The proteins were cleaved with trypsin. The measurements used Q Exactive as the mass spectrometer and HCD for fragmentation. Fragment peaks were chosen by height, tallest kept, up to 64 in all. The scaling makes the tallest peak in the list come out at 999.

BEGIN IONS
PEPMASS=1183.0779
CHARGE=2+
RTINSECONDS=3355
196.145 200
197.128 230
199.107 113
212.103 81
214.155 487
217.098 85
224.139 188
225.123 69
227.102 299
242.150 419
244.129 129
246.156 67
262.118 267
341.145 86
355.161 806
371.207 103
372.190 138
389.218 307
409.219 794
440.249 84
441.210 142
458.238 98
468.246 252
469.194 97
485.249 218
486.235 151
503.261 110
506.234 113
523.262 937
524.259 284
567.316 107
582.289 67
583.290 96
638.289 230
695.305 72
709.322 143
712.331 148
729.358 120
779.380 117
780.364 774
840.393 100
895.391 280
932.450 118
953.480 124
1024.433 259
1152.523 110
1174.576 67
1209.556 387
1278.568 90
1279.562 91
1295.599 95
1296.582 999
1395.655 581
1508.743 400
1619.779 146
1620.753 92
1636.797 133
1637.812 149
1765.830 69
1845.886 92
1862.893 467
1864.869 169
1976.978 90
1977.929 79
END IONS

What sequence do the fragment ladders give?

The uncharged mass of the precursor at m/z 1183.0779 (2+) is 2364.141 Da.

For the y series, read from the C-terminus and start from water plus a proton (19.018):
y2 246.156: +227.138 = possibly A + R, or L/I + N, or Q + V (order not shown)
y3 409.219: +163.063 = Y
y4 523.262: +114.043 = N
y5 638.289: +115.027 = possibly D
y6 709.322: +71.033 = A
y7 780.364: +71.042 = A
y8 895.391: +115.027 = D
y9 1024.433: +129.042 = E
y10 1152.523: +128.090 = K
y11 1209.556: +57.033 = G
y12 1296.582: +87.026 = S
y13 1395.655: +99.073 = V
y14 1508.743: +113.088 = L/I
y15 1636.797: +128.054 = Q
y16 1765.830: +129.033 = E
y17 1862.893: +97.063 = P
Remainder from the last y ion to MH+: 502.26 = an unassigned stretch

b series, read from the N-terminus, beginning at a proton (1.007):
b2 242.150: +241.143 = possibly L/I + Q (order not shown)
b3 389.218: +147.068 = F
b4 503.261: +114.043 = N
b6 729.358: +226.097 = possibly E + P (order not shown)

Sequence with mass gaps: [241.143 Da]FNPEQLVSGKEDAA[115.027 Da]NY[227.138 Da]. L stands for leucine or isoleucine, which have the same mass.

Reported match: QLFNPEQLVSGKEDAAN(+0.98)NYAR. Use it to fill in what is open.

The gap of 241.143 is QL, calculated 241.143.
The gap of 115.027 is N(+0.98), calculated 115.027.
The gap of 227.138 is AR, calculated 227.138.
Peptide mass: 2364.135 Da (calculated).

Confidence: 0.95
What each peak is:
1296.58,y12
523.26,y4
355.16,internal PEQ
409.22,y3
780.36,y7
1395.66,y13
214.16,a2
1862.89,y17
242.15,b2
1508.74,y14
1209.56,y11
389.22,b3
227.10,internal PE
895.39,y8
262.12,internal FN
1024.43,y9
468.25,internal PEQL
638.29,y5
485.25,b4-H2O
224.14,b2-H2O
486.24,b4-NH3
1637.81,y15 iso1
712.33,b6-NH3
1619.78,y15-NH3
709.32,y6
372.19,b3-NH3
1636.80,y15
244.13,internal VSG
953.48,b8-NH3
729.36,b6
506.23,y4-NH3
199.11,internal PE-CO
503.26,b4
1152.52,y10
567.32,internal PEQLV
371.21,b3-H2O
840.39,b7-NH3
583.29,b5-NH3
1279.56,y12-NH3
1278.57,y12-H2O
341.15,internal NPE
212.10,internal NP
225.12,b2-NH3
1765.83,y16
246.16,y2